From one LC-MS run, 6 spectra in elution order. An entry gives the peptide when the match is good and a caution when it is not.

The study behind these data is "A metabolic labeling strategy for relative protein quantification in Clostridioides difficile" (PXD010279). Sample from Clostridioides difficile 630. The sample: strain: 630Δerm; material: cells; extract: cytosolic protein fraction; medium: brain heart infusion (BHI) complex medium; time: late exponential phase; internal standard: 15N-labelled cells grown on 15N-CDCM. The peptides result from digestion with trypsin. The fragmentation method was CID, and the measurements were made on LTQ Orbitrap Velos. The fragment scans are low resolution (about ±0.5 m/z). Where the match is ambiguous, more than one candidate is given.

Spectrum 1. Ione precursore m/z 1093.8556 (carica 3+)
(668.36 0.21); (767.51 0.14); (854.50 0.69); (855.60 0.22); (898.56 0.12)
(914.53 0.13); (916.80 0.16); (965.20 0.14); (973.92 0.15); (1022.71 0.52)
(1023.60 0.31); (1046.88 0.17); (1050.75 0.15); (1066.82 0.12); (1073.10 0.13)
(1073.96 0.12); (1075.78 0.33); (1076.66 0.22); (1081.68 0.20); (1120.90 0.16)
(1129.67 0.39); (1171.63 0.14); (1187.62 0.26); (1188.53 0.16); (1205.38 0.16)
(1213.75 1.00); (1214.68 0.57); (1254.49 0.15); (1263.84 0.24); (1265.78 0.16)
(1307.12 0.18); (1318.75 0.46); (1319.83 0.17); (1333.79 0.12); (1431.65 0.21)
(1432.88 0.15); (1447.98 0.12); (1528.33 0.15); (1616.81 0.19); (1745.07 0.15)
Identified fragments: 668.36 is y5, 767.51 is y6, 914.53 is y7, 1187.62 is y9, 1318.75 is y10, 1431.65 is y11, 1616.81 is y13, 973.92 is y16(2+), 1129.67 is y19(2+), 1213.75 is y21(2+), 854.50 is b8, 1022.71 is b10, 1333.79 is b13, 1447.98 is b14, 1307.12 is b24(2+), 965.20 is y16-H2O(2+), 855.60 is b8 M+1, 1188.53 is y9 M+1, 1319.83 is y10 M+1
Top hit: LIGEKVDVPAPDVNTN(deam)GQIMSWM(ox)VDEYNK
Conf.: 50%
Competing matches: LIGEKVDVPAPDVNTN(deam)GQIM(ox)SWMVDEYNK (30%)

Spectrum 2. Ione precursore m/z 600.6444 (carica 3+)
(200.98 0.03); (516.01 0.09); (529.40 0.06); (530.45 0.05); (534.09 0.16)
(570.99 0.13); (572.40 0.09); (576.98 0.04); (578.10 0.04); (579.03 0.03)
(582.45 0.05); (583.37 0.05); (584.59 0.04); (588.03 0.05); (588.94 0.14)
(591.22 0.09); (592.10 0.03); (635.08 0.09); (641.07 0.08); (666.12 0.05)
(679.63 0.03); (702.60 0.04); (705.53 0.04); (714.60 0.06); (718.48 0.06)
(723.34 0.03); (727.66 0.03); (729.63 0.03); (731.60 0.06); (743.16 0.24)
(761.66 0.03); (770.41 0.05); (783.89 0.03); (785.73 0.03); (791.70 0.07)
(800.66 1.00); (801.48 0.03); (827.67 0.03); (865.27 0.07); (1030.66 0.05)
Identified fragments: 718.48 is y6, 1030.66 is y9, 516.01 is y9(2+), 641.07 is y11(2+), 714.60 is y12(2+), 743.16 is y13(2+), 800.66 is y14(2+), 534.09 is y14(3+), 865.27 is y15(2+), 200.98 is b2, 770.41 is b7, 727.66 is b13(2+), 783.89 is b14(2+), 827.67 is b15(2+), 572.40 is y10(2+) or y5-NH3
Top hit: AEN(deam)GFHLPSKEEILSK
Conf.: 95%

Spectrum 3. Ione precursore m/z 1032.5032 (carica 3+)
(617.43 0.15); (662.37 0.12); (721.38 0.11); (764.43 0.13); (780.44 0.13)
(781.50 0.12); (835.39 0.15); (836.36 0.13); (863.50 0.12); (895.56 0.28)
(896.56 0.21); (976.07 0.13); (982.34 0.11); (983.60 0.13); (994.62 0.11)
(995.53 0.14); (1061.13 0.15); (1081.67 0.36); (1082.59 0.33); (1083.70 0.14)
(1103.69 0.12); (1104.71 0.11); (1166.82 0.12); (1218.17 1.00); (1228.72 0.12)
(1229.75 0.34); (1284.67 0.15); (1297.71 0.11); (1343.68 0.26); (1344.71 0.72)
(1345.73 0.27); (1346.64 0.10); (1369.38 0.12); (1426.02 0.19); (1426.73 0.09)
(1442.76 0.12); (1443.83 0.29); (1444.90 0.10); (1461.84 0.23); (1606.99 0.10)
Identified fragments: 617.43 is y5, 764.43 is y6, 863.50 is y7, 1297.71 is y11, 780.44 is y13(2+), 662.37 is b6, 1166.82 is b23(2+), 1369.38 is b26(2+), 1426.02 is b27(2+)
Top hit: FISSNIPEEYGGGGAGYVSYAIVM(ox)EEIAR
Conf.: 90%

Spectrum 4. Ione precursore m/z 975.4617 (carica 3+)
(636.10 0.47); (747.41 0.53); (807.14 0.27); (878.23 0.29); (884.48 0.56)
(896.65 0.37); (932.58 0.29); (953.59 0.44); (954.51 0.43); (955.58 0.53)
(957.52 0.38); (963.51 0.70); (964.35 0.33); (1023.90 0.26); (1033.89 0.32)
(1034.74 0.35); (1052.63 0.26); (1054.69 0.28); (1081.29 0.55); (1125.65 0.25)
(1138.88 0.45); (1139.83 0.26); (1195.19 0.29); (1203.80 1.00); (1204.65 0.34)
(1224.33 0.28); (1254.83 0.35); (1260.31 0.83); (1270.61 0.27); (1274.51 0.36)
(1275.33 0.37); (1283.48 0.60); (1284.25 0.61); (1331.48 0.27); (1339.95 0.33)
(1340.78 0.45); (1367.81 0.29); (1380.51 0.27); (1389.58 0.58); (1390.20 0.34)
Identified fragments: 953.59 is y8, 1052.63 is y9, 1270.61 is y11, 807.14 is y14(2+), 1023.90 is y17(2+), 1138.88 is y19(2+), 1203.80 is y20(2+), 1260.31 is y21(2+), 932.58 is y23(3+), 1283.48 is b21(2+), 1339.95 is b22(2+), 1389.58 is b23(2+), 1380.51 is b23-H2O(2+), 878.23 is b7 or y22(3+), 1331.48 is b22-H2O(2+) or b22-NH3(2+)
Top hit: EYILEDDRYN(deam)NIDSMVNHVEDLVK
Conf.: 55%
Competing matches: EYILEDDRYNN(deam)IDSMVNHVEDLVK (35%)

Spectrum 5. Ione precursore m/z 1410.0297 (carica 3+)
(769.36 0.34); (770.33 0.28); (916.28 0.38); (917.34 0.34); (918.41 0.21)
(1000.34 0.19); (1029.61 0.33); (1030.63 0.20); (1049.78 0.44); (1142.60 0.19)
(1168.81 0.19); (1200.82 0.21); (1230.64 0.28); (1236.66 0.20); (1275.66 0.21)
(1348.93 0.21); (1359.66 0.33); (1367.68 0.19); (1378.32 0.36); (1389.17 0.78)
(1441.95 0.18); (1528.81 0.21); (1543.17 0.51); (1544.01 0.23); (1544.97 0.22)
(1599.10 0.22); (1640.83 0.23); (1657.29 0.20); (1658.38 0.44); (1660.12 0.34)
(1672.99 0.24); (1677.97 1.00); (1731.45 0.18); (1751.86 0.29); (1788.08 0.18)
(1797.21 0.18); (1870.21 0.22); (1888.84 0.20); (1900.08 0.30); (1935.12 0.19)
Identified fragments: 769.36 is y6, 916.28 is y7, 1029.61 is y8, 1142.60 is y9, 1788.08 is b16, 1049.78 is b19(2+), 1657.29 is b30(2+), 1640.83 is b15-H2O, 1030.63 is y8 M+1
Top hit: TPGDLTFEIIN(deam)ELVDEIVVVEETEIAESILFMM(ox)ESQK
Conf.: 30%
Competing matches: TPGDLTFEIINELVDEIVVVEETEIAESILFMM(ox)ESQ(deam)K (20%); TPGDLTFEIINELVDEIVVVEETEIAESILFM(ox)MESQK picked at isotope +1 (5%); TPGDLTFEIINELVDEIVVVEETEIAESILFMM(ox)ESQK picked at isotope +1 (5%)

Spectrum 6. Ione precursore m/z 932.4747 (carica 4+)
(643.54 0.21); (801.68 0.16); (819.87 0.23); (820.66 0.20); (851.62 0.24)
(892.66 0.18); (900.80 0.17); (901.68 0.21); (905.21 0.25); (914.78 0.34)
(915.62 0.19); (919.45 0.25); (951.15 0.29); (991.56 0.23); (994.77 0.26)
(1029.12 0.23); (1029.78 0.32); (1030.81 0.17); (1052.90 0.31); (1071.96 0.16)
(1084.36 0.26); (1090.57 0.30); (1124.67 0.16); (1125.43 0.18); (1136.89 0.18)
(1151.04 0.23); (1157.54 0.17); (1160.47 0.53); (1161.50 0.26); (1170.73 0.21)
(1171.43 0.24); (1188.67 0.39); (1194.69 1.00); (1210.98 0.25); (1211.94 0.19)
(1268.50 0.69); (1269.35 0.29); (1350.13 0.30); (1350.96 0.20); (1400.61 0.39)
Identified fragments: 643.54 is y6, 1029.78 is y10, 901.68 is b18(2+), 951.15 is b19(2+), 994.77 is b20(2+), 1124.67 is b22(2+), 1160.47 is b23(2+), 1210.98 is b24(2+), 1268.50 is b25(2+), 1350.13 is b26(2+), 1400.61 is b27(2+), 892.66 is b18-H2O(2+), 1030.81 is y10 M+1
Top hit: SLTSASGIDALTHALEAYVSM(ox)LATDYTN(deam)GLALQAIK
Conf.: 65%